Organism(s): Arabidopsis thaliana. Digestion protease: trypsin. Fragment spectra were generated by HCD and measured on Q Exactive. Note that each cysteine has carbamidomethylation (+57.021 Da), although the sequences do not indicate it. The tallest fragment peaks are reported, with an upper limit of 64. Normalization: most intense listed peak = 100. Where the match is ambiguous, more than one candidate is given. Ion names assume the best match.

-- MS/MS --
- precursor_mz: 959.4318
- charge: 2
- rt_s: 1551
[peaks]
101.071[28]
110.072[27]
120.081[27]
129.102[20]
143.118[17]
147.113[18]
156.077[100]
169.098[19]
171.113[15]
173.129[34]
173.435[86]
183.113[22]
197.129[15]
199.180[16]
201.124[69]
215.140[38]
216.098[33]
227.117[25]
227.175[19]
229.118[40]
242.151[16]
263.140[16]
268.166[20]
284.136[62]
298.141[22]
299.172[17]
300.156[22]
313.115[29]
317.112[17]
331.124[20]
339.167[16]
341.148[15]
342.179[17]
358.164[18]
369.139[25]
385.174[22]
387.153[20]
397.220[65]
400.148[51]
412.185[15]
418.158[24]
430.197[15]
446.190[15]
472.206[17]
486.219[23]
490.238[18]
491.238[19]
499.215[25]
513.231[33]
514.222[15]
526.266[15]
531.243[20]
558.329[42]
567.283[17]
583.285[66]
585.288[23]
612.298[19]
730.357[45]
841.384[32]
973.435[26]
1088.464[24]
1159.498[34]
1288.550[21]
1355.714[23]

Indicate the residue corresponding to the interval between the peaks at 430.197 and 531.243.
The peaks are 101.046 apart, matching threonine (T) with residue mass 101.048.

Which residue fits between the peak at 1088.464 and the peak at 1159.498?
The difference is 71.034, which corresponds to alanine (A), residue mass 71.037.

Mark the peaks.
Imm-Q: 101.07
Imm-H: 110.07
Imm-F: 120.08
LG-CO internal: 143.12
y1: 156.08
LG internal: 171.11
a2: 173.13
b2-H2O: 183.11
b2: 201.12
NT internal: 216.10
y2: 227.12
VE internal: 229.12
LGA internal: 242.15
y3: 284.14
b3-H2O: 298.14
VEA internal: 300.16
DNT-H2O internal: 313.12
SDN internal: 317.11
DNT internal: 331.12
y4: 397.22
b4-H2O: 412.19
SDNT internal: 418.16
b4: 430.20
b5-H2O: 513.23
b5-NH3: 514.22
y5: 526.27
b5: 531.24
y6: 583.29
b6-H2O: 612.30
y7: 730.36
y8-NH3: 841.38
y9: 973.44
y10: 1088.46
y11: 1159.50
y12: 1288.55

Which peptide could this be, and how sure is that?
LSDNTVEADDQFGELGAH 99%

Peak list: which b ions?
b2, b4 and b5.

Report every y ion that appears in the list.
y1, y2, y3, y4, y5, y6, y7, y9, y10, y11 and y12.

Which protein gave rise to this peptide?
DNA-directed RNA polymerases IV and V subunit 3B (NRPD3B, Q39212), residues 298 to 315 (shared; other genes: 1).

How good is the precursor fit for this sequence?
The m/z calculates to 959.4267, so the error is +5.3 ppm.